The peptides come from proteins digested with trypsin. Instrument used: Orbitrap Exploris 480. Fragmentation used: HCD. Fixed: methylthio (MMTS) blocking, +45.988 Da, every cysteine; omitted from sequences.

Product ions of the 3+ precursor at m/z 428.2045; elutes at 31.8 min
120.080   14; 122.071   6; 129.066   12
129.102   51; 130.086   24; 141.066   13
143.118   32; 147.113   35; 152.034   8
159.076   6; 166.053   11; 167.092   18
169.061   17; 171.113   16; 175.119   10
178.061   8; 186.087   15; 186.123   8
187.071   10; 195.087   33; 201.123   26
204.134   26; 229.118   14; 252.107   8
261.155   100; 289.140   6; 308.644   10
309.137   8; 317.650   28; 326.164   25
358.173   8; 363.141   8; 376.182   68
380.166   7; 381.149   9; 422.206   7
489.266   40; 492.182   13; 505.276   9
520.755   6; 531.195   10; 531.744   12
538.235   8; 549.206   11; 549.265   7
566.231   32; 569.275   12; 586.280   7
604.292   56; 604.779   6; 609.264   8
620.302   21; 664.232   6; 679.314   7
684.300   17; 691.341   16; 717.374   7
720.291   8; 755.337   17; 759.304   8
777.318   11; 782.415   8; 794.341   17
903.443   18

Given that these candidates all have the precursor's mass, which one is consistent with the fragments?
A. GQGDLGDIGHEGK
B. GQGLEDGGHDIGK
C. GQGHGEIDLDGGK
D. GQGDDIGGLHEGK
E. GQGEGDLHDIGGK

The answer is GQGHGEIDLDGGK, option C. Looking at matched b and y ions, we get 6 for A, 5 for B, 15 for C, 6 for D and 8 for E.

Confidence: 0.99
Annotated peaks: [(147.113, "y1 +K"), (204.134, "y2 +G"), (261.155, "y3 +G"), (376.182, "y4 +D"), (489.266, "y5 +L"), (604.292, "y6 +D"), (717.374, "y7 +I"), (903.443, "y9 +GE"), (520.755, "y10++ +H"), (549.265, "y11++ +G"), (186.087, "b2 +GQ"), (380.166, "b4 +GH"), (566.231, "b6 +GE"), (679.314, "b7 +I"), (794.341, "b8 +D"), (129.102, "y1-H2O"), (130.086, "y1-NH3"), (186.123, "y2-H2O"), (358.173, "y4-H2O"), (586.280, "y6-H2O"), (604.779, "y12-NH3++"), (169.061, "b2-NH3"), (363.141, "b4-NH3"), (549.206, "b6-NH3"), (777.318, "b8-NH3"), (538.235, "a6"), (422.206, "parent-H2O+++"), (159.076, "GE-CO internal"), (167.092, "GH-CO internal"), (187.071, "GE internal"), (195.087, "GH internal"), (201.123, "ID-CO internal"), (229.118, "ID internal"), (252.107, "GHG internal"), (381.149, "GHGE internal")]